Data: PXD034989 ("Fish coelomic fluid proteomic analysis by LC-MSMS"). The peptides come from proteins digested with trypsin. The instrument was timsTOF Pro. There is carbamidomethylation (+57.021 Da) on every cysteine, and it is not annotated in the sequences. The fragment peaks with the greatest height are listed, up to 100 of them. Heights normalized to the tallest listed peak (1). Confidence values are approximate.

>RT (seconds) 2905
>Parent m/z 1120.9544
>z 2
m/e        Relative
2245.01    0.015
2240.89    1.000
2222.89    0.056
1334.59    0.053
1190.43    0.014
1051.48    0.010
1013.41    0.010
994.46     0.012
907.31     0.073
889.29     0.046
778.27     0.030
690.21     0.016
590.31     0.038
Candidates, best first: {"SEESCNAEPDAGPCFGMVQR": "probable, 90%"}
Calculated mass: 2239.8933 Da
Error: +0.4 ppm
Intensity explained: 94%
Stretches of unproven order: S1-A7, P9-A11, P13-F15, G16-R20
Peak identities:
590.31 → y5
994.46 → y8
1051.48 → y9
1334.59 → y12
778.27 → b7
907.31 → b8
1190.43 → b11
690.21 → b6-NH3
889.29 → b8-H2O
2240.89 → parent